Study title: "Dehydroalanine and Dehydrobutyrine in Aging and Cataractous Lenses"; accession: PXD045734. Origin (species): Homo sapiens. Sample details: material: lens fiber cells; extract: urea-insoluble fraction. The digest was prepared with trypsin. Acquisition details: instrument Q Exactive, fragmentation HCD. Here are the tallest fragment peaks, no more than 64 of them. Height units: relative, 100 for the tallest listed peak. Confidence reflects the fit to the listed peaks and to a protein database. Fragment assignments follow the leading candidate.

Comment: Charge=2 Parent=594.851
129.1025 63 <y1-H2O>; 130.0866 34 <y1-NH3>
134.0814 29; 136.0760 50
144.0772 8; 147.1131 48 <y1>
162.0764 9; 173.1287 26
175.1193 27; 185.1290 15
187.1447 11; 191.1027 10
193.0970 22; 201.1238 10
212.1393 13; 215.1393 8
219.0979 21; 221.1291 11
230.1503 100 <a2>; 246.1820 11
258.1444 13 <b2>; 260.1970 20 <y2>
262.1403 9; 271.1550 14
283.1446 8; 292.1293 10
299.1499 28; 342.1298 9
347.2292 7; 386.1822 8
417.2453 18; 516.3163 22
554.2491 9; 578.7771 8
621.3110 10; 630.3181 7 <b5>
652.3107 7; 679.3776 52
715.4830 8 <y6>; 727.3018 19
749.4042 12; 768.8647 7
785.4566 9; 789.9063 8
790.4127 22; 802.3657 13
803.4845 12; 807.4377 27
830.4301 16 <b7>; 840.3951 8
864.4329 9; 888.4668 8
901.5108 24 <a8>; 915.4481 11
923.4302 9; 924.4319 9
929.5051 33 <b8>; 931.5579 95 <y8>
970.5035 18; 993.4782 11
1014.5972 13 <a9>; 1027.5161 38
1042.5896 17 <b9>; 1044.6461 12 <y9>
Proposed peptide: [Carbamidomethyl]-SISERLSVLK (prob. 80%)